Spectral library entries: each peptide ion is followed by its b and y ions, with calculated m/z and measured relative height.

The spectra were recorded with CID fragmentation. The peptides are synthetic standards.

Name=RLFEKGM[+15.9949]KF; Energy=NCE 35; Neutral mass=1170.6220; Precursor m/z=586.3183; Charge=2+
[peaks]
mz:166.086 ab:1 "y1+"
mz:270.192 ab:7 "b2+"
mz:294.181 ab:43 "y2+"
mz:337.703 ab:1 "b5++"
mz:366.214 ab:2 "b6++"
mz:378.191 ab:1 "y6++"
mz:417.261 ab:22 "b3+"
mz:439.731 ab:33 "b7++"
mz:441.217 ab:15 "y3+"
mz:451.726 ab:4 "y7++"
mz:498.238 ab:48 "y4+"
mz:503.779 ab:1000 "b8++"
mz:508.268 ab:4 "y8++"
mz:546.303 ab:144 "b4+"
mz:626.333 ab:60 "y5+"
mz:674.398 ab:128 "b5+"
mz:731.420 ab:28 "b6+"
mz:755.376 ab:5 "y6+"
mz:878.455 ab:79 "b7+"
mz:902.444 ab:6 "y7+"
mz:1006.550 ab:1 "b8+"
mz:1015.528 ab:10 "y8+"

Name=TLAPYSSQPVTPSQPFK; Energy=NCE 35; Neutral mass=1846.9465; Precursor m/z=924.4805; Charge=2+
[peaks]
mz:286.176 ab:3 "b3+"
mz:294.181 ab:2 "y2+"
mz:383.229 ab:1 "b4+"
mz:391.234 ab:50 "y3+"
mz:452.250 ab:1 "y8++"
mz:519.293 ab:4 "y4+"
mz:546.292 ab:12 "b5+"
mz:606.325 ab:5 "y5+"
mz:608.322 ab:1 "y11++"
mz:633.324 ab:17 "b6+"
mz:651.838 ab:1 "y12++"
mz:703.377 ab:326 "y6+"
mz:720.356 ab:15 "b7+"
mz:781.896 ab:1000 "y14++"
mz:804.425 ab:135 "y7+"
mz:817.415 ab:386 "y15++"
mz:848.415 ab:166 "b8+"
mz:903.493 ab:7 "y8+"
mz:945.468 ab:4 "b9+"
mz:1000.546 ab:452 "y9+"
mz:1044.536 ab:72 "b10+"
mz:1128.605 ab:71 "y10+"
mz:1145.584 ab:173 "b11+"
mz:1215.637 ab:59 "y11+"
mz:1242.636 ab:1 "b12+"
mz:1302.669 ab:48 "y12+"
mz:1329.668 ab:6 "b13+"
mz:1457.727 ab:61 "b14+"
mz:1465.732 ab:4 "y13+"
mz:1554.780 ab:1 "b15+"
mz:1562.785 ab:34 "y14+"
mz:1633.822 ab:5 "y15+"
mz:1701.848 ab:9 "b16+"

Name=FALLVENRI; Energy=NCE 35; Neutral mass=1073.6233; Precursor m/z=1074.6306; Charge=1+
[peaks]
mz:332.197 ab:108 "b3+"
mz:402.246 ab:690 "y3+"
mz:445.281 ab:189 "b4+"
mz:531.289 ab:77 "y4+"
mz:544.349 ab:192 "b5+"
mz:630.357 ab:80 "y5+"
mz:673.392 ab:101 "b6+"
mz:743.441 ab:173 "y6+"
mz:787.435 ab:86 "b7+"
mz:856.525 ab:162 "y7+"
mz:927.562 ab:112 "y8+"
mz:943.536 ab:1000 "b8+"

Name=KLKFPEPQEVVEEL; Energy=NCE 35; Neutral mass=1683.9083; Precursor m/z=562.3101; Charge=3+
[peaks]
mz:242.186 ab:2 "b2+"
mz:259.178 ab:15 "b4++"
mz:261.145 ab:19 "y2+"
mz:370.281 ab:1 "b3+"
mz:372.226 ab:25 "b6++"
mz:390.187 ab:20 "y3+"
mz:420.753 ab:1 "b7++"
mz:484.782 ab:4 "b8++"
mz:489.255 ab:12 "y4+"
mz:517.350 ab:5 "b4+"
mz:549.303 ab:7 "b9++"
mz:588.324 ab:3 "y5+"
mz:598.837 ab:71 "b10++"
mz:614.402 ab:1 "b5+"
mz:648.372 ab:215 "b11++"
mz:712.893 ab:302 "b12++"
mz:717.367 ab:3 "y6+"
mz:722.372 ab:3 "y12++"
mz:743.445 ab:2 "b6+"
mz:777.414 ab:1000 "b13++"
mz:840.498 ab:1 "b7+"
mz:845.425 ab:1 "y7+"
mz:942.478 ab:1 "y8+"
mz:968.556 ab:1 "b8+"
mz:1071.520 ab:1 "y9+"
mz:1097.599 ab:1 "b9+"
mz:1168.573 ab:1 "y10+"
mz:1196.667 ab:1 "b10+"

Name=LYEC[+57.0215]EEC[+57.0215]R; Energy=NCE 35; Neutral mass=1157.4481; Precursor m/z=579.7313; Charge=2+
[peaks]
mz:335.150 ab:3 "y2+"
mz:377.136 ab:14 "y5++"
mz:406.197 ab:177 "b3+"
mz:441.658 ab:6 "y6++"
mz:566.228 ab:48 "b4+"
mz:593.235 ab:328 "y4+"
mz:695.271 ab:79 "b5+"
mz:753.265 ab:848 "y5+"
mz:824.313 ab:85 "b6+"
mz:882.308 ab:1000 "y6+"
mz:984.344 ab:53 "b7+"
mz:1045.371 ab:140 "y7+"

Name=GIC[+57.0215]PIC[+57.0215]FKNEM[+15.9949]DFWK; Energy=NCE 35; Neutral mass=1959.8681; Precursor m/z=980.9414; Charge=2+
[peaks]
mz:331.143 ab:117 "b3+"
mz:333.192 ab:54 "y2+"
mz:428.196 ab:55 "b4+"
mz:480.261 ab:344 "y3+"
mz:493.208 ab:39 "y7++"
mz:541.280 ab:142 "b5+"
mz:545.762 ab:22 "b9++"
mz:595.287 ab:88 "y4+"
mz:610.284 ab:20 "b10++"
mz:701.311 ab:20 "b6+"
mz:710.805 ab:76 "y10++"
mz:767.347 ab:147 "y11++"
mz:814.849 ab:75 "b13++"
mz:815.873 ab:1000 "y12++"
mz:848.379 ab:551 "b7+"
mz:871.365 ab:63 "y6+"
mz:895.889 ab:307 "y13++"
mz:907.889 ab:127 "b14++"
mz:985.408 ab:17 "y7+"
mz:1090.517 ab:120 "b9+"
mz:1113.503 ab:150 "y8+"
mz:1219.560 ab:225 "b10+"
mz:1260.572 ab:165 "y9+"
mz:1420.602 ab:189 "y10+"
mz:1481.622 ab:189 "b12+"
mz:1628.691 ab:59 "b13+"
mz:1630.739 ab:199 "y12+"
mz:1814.770 ab:29 "b14+"

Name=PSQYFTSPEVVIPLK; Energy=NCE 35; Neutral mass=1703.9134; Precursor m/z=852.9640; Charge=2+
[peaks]
mz:260.197 ab:6 "y2+"
mz:313.151 ab:152 "b3+"
mz:357.250 ab:628 "y3+"
mz:470.334 ab:194 "y4+"
mz:476.214 ab:142 "b4+"
mz:491.303 ab:3 "y9++"
mz:569.402 ab:85 "y5+"
mz:623.282 ab:249 "b5+"
mz:668.471 ab:34 "y6+"
mz:724.330 ab:178 "b6+"
mz:760.922 ab:88 "y13++"
mz:797.513 ab:14 "y7+"
mz:804.438 ab:11 "y14++"
mz:811.362 ab:210 "b7+"
mz:894.566 ab:715 "y8+"
mz:908.415 ab:8 "b8+"
mz:981.598 ab:675 "y9+"
mz:1037.457 ab:40 "b9+"
mz:1082.646 ab:970 "y10+"
mz:1136.526 ab:88 "b10+"
mz:1229.714 ab:647 "y11+"
mz:1235.594 ab:292 "b11+"
mz:1348.678 ab:1000 "b12+"
mz:1392.777 ab:357 "y12+"
mz:1445.731 ab:5 "b13+"
mz:1520.836 ab:17 "y13+"
mz:1558.815 ab:38 "b14+"
mz:1607.868 ab:15 "y14+"

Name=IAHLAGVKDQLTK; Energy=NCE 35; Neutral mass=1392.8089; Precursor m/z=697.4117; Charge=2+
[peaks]
mz:248.160 ab:44 "y2+"
mz:282.169 ab:7 "b6++"
mz:322.187 ab:319 "b3+"
mz:361.245 ab:21 "y3+"
mz:416.250 ab:24 "y7++"
mz:435.271 ab:169 "b4+"
mz:453.264 ab:9 "b9++"
mz:480.280 ab:15 "y9++"
mz:489.303 ab:227 "y4+"
mz:506.309 ab:248 "b5+"
mz:536.822 ab:69 "y10++"
mz:563.330 ab:117 "b6+"
mz:573.835 ab:57 "b11++"
mz:604.330 ab:154 "y5+"
mz:605.351 ab:1000 "y11++"
mz:624.359 ab:117 "b12++"
mz:640.870 ab:186 "y12++"
mz:662.398 ab:280 "b7+"
mz:732.425 ab:163 "y6+"
mz:790.493 ab:109 "b8+"
mz:831.493 ab:176 "y7+"
mz:888.515 ab:571 "y8+"
mz:905.520 ab:329 "b9+"
mz:959.552 ab:712 "y9+"
mz:1033.579 ab:52 "b10+"
mz:1072.636 ab:241 "y10+"
mz:1146.663 ab:156 "b11+"
mz:1209.695 ab:19 "y11+"
mz:1247.711 ab:66 "b12+"
mz:1280.732 ab:1 "y12+"

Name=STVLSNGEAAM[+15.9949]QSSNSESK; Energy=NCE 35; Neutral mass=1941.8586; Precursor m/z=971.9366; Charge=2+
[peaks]
mz:288.155 ab:50 "b3+"
mz:401.239 ab:138 "b4+"
mz:507.214 ab:125 "y9++"
mz:542.732 ab:207 "y10++"
mz:602.314 ab:119 "b6+"
mz:642.772 ab:220 "y12++"
mz:651.294 ab:469 "y6+"
mz:659.336 ab:122 "b7+"
mz:738.326 ab:841 "y7+"
mz:771.820 ab:430 "y15++"
mz:788.378 ab:74 "b8+"
mz:828.362 ab:674 "y16++"
mz:859.416 ab:198 "b9+"
mz:866.385 ab:475 "y8+"
mz:928.421 ab:203 "y18++"
mz:930.453 ab:471 "b10+"
mz:1013.420 ab:818 "y9+"
mz:1084.458 ab:838 "y10+"
mz:1155.495 ab:1000 "y11+"
mz:1205.547 ab:288 "b12+"
mz:1284.537 ab:217 "y12+"
mz:1292.579 ab:89 "b13+"
mz:1341.559 ab:488 "y13+"
mz:1455.602 ab:358 "y14+"
mz:1493.654 ab:119 "b15+"
mz:1542.634 ab:472 "y15+"
mz:1655.718 ab:64 "y16+"

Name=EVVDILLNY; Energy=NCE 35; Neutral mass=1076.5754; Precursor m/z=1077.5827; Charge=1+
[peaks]
mz:328.187 ab:24 "b3+"
mz:409.208 ab:21 "y3+"
mz:443.214 ab:57 "b4+"
mz:522.292 ab:81 "y4+"
mz:556.298 ab:268 "b5+"
mz:635.376 ab:47 "y5+"
mz:669.382 ab:728 "b6+"
mz:750.403 ab:50 "y6+"
mz:782.466 ab:1000 "b7+"
mz:849.472 ab:42 "y7+"
mz:896.509 ab:701 "b8+"
mz:948.540 ab:11 "y8+"

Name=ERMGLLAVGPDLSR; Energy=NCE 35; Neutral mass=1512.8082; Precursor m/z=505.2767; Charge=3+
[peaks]
mz:175.119 ab:13 "y1+"
mz:188.121 ab:2 "y3++"
mz:245.635 ab:5 "y4++"
mz:262.151 ab:26 "y2+"
mz:286.151 ab:9 "b2+"
mz:294.152 ab:338 "b5++"
mz:294.161 ab:338 "y5++"
mz:322.672 ab:413 "y6++"
mz:350.694 ab:33 "b6++"
mz:372.206 ab:302 "y7++"
mz:375.235 ab:40 "y3+"
mz:386.213 ab:213 "b7++"
mz:407.725 ab:118 "y8++"
mz:417.191 ab:6 "b3+"
mz:435.747 ab:672 "b8++"
mz:464.258 ab:913 "b9++"
mz:464.267 ab:913 "y9++"
mz:474.213 ab:32 "b4+"
mz:490.262 ab:114 "y4+"
mz:549.319 ab:9 "y11++"
mz:570.298 ab:20 "b11++"
mz:587.297 ab:1000 "b5+"
mz:587.315 ab:1000 "y5+"
mz:614.840 ab:9 "y12++"
mz:626.840 ab:46 "b12++"
mz:644.336 ab:921 "y6+"
mz:670.356 ab:20 "b13++"
mz:692.890 ab:13 "y13++"
mz:700.381 ab:78 "b6+"
mz:743.405 ab:149 "y7+"
mz:771.418 ab:246 "b7+"
mz:814.442 ab:49 "y8+"
mz:870.487 ab:165 "b8+"
mz:927.508 ab:100 "b9+"
mz:927.526 ab:100 "y9+"

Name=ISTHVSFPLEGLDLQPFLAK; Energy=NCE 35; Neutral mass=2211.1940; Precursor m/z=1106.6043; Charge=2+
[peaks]
mz:331.234 ab:20 "y3+"
mz:439.230 ab:84 "b4+"
mz:478.302 ab:17 "y4+"
mz:538.298 ab:341 "b5+"
mz:551.319 ab:3 "y10++"
mz:556.293 ab:27 "b10++"
mz:575.355 ab:507 "y5+"
mz:625.330 ab:175 "b6+"
mz:641.346 ab:97 "b12++"
mz:672.382 ab:13 "y12++"
mz:703.414 ab:52 "y6+"
mz:755.401 ab:322 "b14++"
mz:772.399 ab:523 "b7+"
mz:794.443 ab:15 "y14++"
mz:816.498 ab:372 "y7+"
mz:819.430 ab:39 "b15++"
mz:869.452 ab:27 "b8+"
mz:887.493 ab:24 "y16++"
mz:931.525 ab:162 "y8+"
mz:941.491 ab:15 "b17++"
mz:956.022 ab:109 "y17++"
mz:982.536 ab:93 "b9+"
mz:998.033 ab:190 "b18++"
mz:1044.609 ab:55 "y9+"
mz:1050.062 ab:26 "y19++"
mz:1101.630 ab:6 "y10+"
mz:1111.578 ab:30 "b10+"
mz:1168.600 ab:44 "b11+"
mz:1230.673 ab:105 "y11+"
mz:1281.684 ab:94 "b12+"
mz:1343.757 ab:55 "y12+"
mz:1396.711 ab:148 "b13+"
mz:1440.810 ab:1000 "y13+"
mz:1509.795 ab:62 "b14+"
mz:1587.878 ab:144 "y14+"
mz:1637.853 ab:197 "b15+"
mz:1674.910 ab:303 "y15+"
mz:1734.906 ab:4 "b16+"
mz:1773.979 ab:52 "y16+"
mz:1881.974 ab:10 "b17+"
mz:1911.037 ab:1 "y17+"
mz:1995.059 ab:2 "b18+"